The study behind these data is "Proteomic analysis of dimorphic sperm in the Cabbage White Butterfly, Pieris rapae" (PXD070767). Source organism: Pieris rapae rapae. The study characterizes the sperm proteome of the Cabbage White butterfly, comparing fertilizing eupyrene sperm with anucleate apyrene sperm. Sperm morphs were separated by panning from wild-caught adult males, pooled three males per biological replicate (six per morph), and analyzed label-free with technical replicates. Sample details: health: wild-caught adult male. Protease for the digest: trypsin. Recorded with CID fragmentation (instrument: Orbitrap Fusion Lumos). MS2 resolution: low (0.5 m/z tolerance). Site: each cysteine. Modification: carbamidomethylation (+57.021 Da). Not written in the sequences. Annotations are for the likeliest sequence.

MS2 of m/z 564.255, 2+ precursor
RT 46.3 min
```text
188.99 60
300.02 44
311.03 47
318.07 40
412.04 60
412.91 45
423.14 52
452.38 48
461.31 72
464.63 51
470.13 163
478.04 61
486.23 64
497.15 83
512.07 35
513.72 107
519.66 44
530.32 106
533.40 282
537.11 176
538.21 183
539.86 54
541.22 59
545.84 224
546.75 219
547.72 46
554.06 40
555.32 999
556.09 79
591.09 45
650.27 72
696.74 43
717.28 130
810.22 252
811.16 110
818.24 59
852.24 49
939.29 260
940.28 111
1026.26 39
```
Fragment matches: y3+ 423.14; y4+ 537.11; y5+ 650.27; y6+ 810.22; y7+ 939.29; y7++ 470.13; y8+ 1026.26; y8++ 513.72; b2+ 188.99; b3+ 318.07; b4+ 478.04; b5+ 591.09; b7+ 852.24; b3-H2O+ 300.02; parent-H2O++ 555.32; y6+ isotope 811.16; y7+ isotope 940.28
Top hit: TSECLNFEK, 99%
Calculated monoisotopic mass: 1126.4965 Da | Explained intensity: 56% | Backbone bonds with an ion: 7 of 8 | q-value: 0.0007 | Residues the ladder does not order: E8-K9